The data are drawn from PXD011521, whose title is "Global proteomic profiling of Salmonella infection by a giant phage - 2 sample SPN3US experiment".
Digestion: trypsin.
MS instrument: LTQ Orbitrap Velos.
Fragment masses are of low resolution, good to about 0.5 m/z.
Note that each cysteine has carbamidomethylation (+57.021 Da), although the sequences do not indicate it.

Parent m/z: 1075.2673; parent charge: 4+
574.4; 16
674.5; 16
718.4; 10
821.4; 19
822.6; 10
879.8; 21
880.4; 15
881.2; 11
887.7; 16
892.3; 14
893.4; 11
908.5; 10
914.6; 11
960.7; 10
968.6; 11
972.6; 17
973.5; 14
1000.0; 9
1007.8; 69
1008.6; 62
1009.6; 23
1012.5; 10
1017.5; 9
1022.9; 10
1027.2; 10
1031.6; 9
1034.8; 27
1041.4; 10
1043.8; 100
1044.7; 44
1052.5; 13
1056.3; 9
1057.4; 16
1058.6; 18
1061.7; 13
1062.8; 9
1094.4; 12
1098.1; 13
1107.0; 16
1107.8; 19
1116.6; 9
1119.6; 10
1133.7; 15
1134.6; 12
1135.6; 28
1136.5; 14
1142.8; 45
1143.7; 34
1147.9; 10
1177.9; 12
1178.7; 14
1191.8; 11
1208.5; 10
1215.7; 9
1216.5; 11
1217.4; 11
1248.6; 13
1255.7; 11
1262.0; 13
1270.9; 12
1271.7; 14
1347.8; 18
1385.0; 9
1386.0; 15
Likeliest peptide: DFDAIRPVFFSTSQFGQAAPTFGDTSTGTLQDAFDLDALK
Certainty: 90%
Mods: none; Elemental formula: C194H285N47O64; Mass error: -2.1 ppm; Bonds covered: 13 of 39; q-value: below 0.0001; Order not fixed by the main ion series: D1-R6, P7-V8, F10-F15, T21-T29, Q31-D32, D35-K40
Explained peaks:
574.4; 16 <unknown>
674.5; 16 <y6>
718.4; 10 <b6>
821.4; 19 <y7>
822.6; 10 <y7+i>
879.8; 21 <unknown>
880.4; 15 <unknown>
881.2; 11 <unknown>
887.7; 16 <unknown>
892.3; 14 <y8>
893.4; 11 <unknown>
908.5; 10 <b16(2+)>
914.6; 11 <b8>
960.7; 10 <unknown>
968.6; 11 <unknown>
972.6; 17 <b17(2+)>
973.5; 14 <unknown>
1000.0; 9 <unknown>
1007.8; 69 <unknown>
1008.6; 62 <unknown>
1009.6; 23 <unknown>
1012.5; 10 <unknown>
1017.5; 9 <unknown>
1022.9; 10 <unknown>
1027.2; 10 <unknown>
1031.6; 9 <unknown>
1034.8; 27 <unknown>
1041.4; 10 <unknown>
1043.8; 100 <b19(2+)>
1044.7; 44 <unknown>
1052.5; 13 <unknown>
1056.3; 9 <unknown>
1057.4; 16 <unknown>
1058.6; 18 <y20(2+)>
1061.7; 13 <b9>
1062.8; 9 <b9+i>
1094.4; 12 <unknown>
1098.1; 13 <unknown>
1107.0; 16 <y21(2+)>
1107.8; 19 <unknown>
1116.6; 9 <unknown>
1119.6; 10 <unknown>
1133.7; 15 <b21-H2O(2+) or y22-H2O(2+)>
1134.6; 12 <unknown>
1135.6; 28 <y10>
1136.5; 14 <y10+i>
1142.8; 45 <y22(2+) or b21(2+)>
1143.7; 34 <unknown>
1147.9; 10 <unknown>
1177.9; 12 <unknown>
1178.7; 14 <unknown>
1191.8; 11 <unknown>
1208.5; 10 <unknown>
1215.7; 9 <unknown>
1216.5; 11 <unknown>
1217.4; 11 <unknown>
1248.6; 13 <y11>
1255.7; 11 <unknown>
1262.0; 13 <unknown>
1270.9; 12 <y25(2+)>
1271.7; 14 <unknown>
1347.8; 18 <unknown>
1385.0; 9 <unknown>
1386.0; 15 <unknown>